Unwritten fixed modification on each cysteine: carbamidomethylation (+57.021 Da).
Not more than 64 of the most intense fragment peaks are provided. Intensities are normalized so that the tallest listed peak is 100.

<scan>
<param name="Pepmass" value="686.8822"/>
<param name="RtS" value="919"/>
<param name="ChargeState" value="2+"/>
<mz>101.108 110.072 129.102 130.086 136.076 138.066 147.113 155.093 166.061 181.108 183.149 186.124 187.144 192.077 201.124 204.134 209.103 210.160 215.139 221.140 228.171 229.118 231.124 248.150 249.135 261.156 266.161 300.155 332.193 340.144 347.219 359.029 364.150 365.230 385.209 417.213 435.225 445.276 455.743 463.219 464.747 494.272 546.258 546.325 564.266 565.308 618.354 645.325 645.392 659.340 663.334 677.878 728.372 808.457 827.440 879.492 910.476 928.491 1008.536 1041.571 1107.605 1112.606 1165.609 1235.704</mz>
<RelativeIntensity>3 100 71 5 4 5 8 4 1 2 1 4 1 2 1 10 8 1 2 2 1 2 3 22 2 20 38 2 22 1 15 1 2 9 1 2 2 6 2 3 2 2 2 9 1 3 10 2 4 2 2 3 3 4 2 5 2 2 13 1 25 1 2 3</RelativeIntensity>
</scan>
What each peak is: 147.11 (y1 +K), 204.13 (y2 +G), 261.16 (y3 +G), 332.19 (y4 +A), 445.28 (y5 +I), 546.33 (y6 +T), 645.39 (y7 +V), 808.46 (y8 +Y), 879.49 (y9 +A), 1008.54 (y10 +E), 1107.61 (y11 +V), 1235.70 (y12 +K), 618.35 (y12^2), 266.16 (b2 +HK), 365.23 (b3 +V), 494.27 (b4 +E), 565.31 (b5 +A), 728.37 (b6 +Y), 827.44 (b7 +V), 928.49 (b8 +T), 464.75 (b8^2), 1041.57 (b9 +I), 1112.61 (b10 +A), 129.10 (y1-H2O), 130.09 (y1-NH3), 186.12 (y2-H2O), 248.15 (b2-H2O), 249.14 (b2-NH3), 347.22 (b3-H2O), 910.48 (b8-H2O), 455.74 (b8-H2O^2), 677.88 (precursor-H2O^2), 187.14 (int(TI-CO)), 201.12 (int(VT)), 215.14 (int(TI)), 228.17 (int(KV)), 229.12 (int(VE)), 300.16 (int(VEA)), 364.15 (int(EAY)), 435.23 (int(AYVT)), 463.22 (int(VEAY)), 101.11 (imm(K)), 110.07 (imm(H)), 136.08 (imm(Y))
Match: HKVEAYVTIAGGK
Conf.: firm
Other candidates: none found
Modifications: none
Calculated mass: 1371.7510 Da
Backbone bonds with an ion: 12 of 12
Protein match: Ribosome-associated inhibitor A (raiA, B6EGD2)
Residues: 50-62

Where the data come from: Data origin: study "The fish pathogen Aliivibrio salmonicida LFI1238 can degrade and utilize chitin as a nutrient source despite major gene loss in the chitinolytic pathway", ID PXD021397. The sample was prepared from Aliivibrio salmonicida LFI1238. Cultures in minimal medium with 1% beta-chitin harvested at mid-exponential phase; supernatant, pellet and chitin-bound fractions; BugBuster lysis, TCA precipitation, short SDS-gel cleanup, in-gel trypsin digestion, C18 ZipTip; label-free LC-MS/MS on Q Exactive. Experimental condition: strain: LFI1238; medium: minimal medium with 1% beta-chitin as sole carbon source; time: mid-exponential phase. Proteolysis was carried out with trypsin. The instrument in this experiment was Q Exactive; ions were fragmented by HCD.